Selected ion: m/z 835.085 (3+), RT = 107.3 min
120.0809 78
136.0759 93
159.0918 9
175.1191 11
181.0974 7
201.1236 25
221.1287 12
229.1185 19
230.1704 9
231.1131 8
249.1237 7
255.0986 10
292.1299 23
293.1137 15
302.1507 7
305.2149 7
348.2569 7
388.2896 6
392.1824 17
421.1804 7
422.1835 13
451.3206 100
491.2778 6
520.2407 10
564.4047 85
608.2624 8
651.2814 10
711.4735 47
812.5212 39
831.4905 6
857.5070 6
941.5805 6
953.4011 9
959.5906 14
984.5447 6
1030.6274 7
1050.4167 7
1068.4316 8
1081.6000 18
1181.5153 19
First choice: DLYQMSDSQLYEAFTFLK(+304.21)
How sure: 0.99
Modified residues: a TMTpro tag on K18; Calculated mass: 2502.2313 Da; Share of listed intensity explained: 82%; Backbone bonds with an ion: 12 of 17; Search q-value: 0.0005; Source protein: Dihydropyrimidinase-related protein 1 (Crmp1, Q62950); Location: 172-189; Species: Rattus norvegicus; Observed mass: 2502.233 Da; Order taken from the database: D1-L2, S6-Q9, Y11-E12
Interpreted peaks: 120.0809 [immonium F], 136.0759 [immonium Y], 201.1236 [a2], 221.1287 [int(FT-CO)], 229.1185 [b2], 231.1131 [int(FT-H2O)], 249.1237 [int(FT)], 292.1299 [int(YQ)], 293.1137 [int(YE)], 305.2149 [intact tag], 392.1824 [b3], 451.3206 [y1], 520.2407 [b4], 564.4047 [y2], 651.2814 [b5], 711.4735 [y3], 812.5212 [y4], 941.5805 [y5-H2O], 959.5906 [y5], 1030.6274 [y6], 1050.4167 [b9-H2O], 1068.4316 [b9], 1181.5153 [b10]

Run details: Material from Rattus norvegicus was analysed. Conditions of this sample: material: hippocampus; time: young adult (8 weeks old at start); tmt mix: ethanol gavage and water gavage rats; fraction: 2. The proteins had been digested by trypsin. For these measurements the instrument was Q Exactive HF.